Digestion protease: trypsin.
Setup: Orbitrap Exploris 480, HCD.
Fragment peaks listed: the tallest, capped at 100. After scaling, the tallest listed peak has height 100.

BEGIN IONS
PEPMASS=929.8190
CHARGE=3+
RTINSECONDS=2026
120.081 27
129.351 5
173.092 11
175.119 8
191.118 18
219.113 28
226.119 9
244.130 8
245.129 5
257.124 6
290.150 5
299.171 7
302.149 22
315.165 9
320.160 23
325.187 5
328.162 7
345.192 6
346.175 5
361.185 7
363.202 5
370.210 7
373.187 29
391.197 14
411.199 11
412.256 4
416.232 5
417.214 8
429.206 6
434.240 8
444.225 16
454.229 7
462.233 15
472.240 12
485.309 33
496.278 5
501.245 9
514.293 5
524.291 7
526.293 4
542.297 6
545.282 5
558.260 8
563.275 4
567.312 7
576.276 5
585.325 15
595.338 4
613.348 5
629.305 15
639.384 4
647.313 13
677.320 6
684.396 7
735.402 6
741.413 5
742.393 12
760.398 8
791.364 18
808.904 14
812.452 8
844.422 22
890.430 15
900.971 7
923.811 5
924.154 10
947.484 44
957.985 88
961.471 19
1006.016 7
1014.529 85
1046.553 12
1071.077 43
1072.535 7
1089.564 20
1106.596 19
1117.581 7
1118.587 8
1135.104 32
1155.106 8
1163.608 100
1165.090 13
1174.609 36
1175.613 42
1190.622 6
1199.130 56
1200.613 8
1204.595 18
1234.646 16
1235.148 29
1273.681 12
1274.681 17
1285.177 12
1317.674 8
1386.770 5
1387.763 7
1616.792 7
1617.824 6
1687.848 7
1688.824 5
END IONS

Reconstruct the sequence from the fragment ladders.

Taking the precursor at m/z 929.8190 with its charge of 3+, we get a neutral mass of 2786.435 Da.

y series, C-terminal end first, starting from the mass of water plus a proton (19.018):
y1 175.119: +156.101 = R
y(n) 361.185: +186.066 = tentatively W, or A + D, or E + G, order unknown
y(n) 563.275: +202.090 = tentatively A + M, or C + V, or T + T, order unknown
y(n) 677.320: +114.045 = N
y(n) 791.364: +114.044 = N
y(n) 890.430: +99.066 = V
y(n) 961.471: +71.041 = A
y(n) 1089.564: +128.093 = K
y(n) 1204.595: +115.031 = D
y(n) 1317.674: +113.079 = L/I
y(n) 1616.792: +299.118 = residues not identified by this step
y(n) 1687.848: +71.056 = A
How far from the last y ion to MH+? 1099.59 = residues not identified by this step

Reading from the N-terminal end, the b series starts at a proton (1.007):
b2 219.113: +218.106 = tentatively A + F, order unknown
b3 320.160: +101.047 = T
b4 391.197: +71.037 = A
b5 462.233: +71.036 = A
b(n) 576.276: +114.043 = a gap consistent with N, or G + G
b(n) 647.313: +71.037 = A
b(n) 760.398: +113.085 = L/I

Joining the ladders at b 760.398 and y 1687.848: 340.20 = residues not identified by this step

Partial sequence: {218.106}TAA{114.043}AL{340.20}A{299.118}LDKAVNN{202.090}{186.066}R. Leu and Ile weigh the same, so both are written L.

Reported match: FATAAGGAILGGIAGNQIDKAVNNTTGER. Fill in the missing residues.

Gap 218.106 -> FA (218.106)
Gap 114.043 -> GG (114.043)
Gap 340.20 -> LGGI (340.211)
Gap 299.118 -> GNQ (299.123)
Gap 202.090 -> TT (202.095)
Gap 186.066 -> GE (186.064)
Its calculated mass is 2786.431 Da, and the precursor gives 2786.435.

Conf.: 0.99
Annotation: [(120.081, "imm. F"), (173.092, "internal-AT"), (175.119, "y1"), (191.118, "a2"), (219.113, "b2"), (244.130, "internal-DK"), (257.124, "internal-AAGG"), (299.171, "internal-GGAI"), (302.149, "b3-H2O"), (315.165, "internal-DKA"), (320.160, "b3"), (328.162, "internal-VNN"), (361.185, "y3"), (363.202, "a4"), (373.187, "b4-H2O"), (391.197, "b4"), (429.206, "internal-VNNT"), (434.240, "a5"), (444.225, "b5-H2O"), (462.233, "b5"), (472.240, "y9-H2O++"), (501.245, "b6-H2O"), (545.282, "y10++"), (558.260, "b7-H2O"), (563.275, "y5"), (576.276, "b7"), (629.305, "b8-H2O"), (647.313, "b8"), (677.320, "y6"), (742.393, "b9-H2O"), (760.398, "b9"), (791.364, "y7"), (808.904, "y15++"), (844.422, "y16++"), (890.430, "y8"), (900.971, "y17++"), (923.811, "prec-H2O+++"), (924.154, "prec-NH3+++"), (957.985, "y19++"), (961.471, "y9"), (1006.016, "y20-NH3++"), (1014.529, "y20++"), (1071.077, "y21++"), (1072.535, "y10-NH3"), (1089.564, "y10"), (1106.596, "y22++"), (1135.104, "y23++"), (1155.106, "b25-NH3++"), (1163.608, "b25++"), (1190.622, "y25-NH3++"), (1199.130, "y25++"), (1204.595, "y11"), (1234.646, "y26++"), (1235.148, "y26++ isotope"), (1285.177, "y27++"), (1317.674, "y12"), (1616.792, "y15"), (1687.848, "y16")]
Likely also present: AASLELVGAVPDSYPLQK (2+, m/z 929.50): y4 485.309, b6 585.325, b7 684.396, y6 735.402, b8 741.413, b9 812.452, y8 947.484, y9 1046.553, y10 1117.581, y11 1174.609, y12 1273.681, y13 1386.770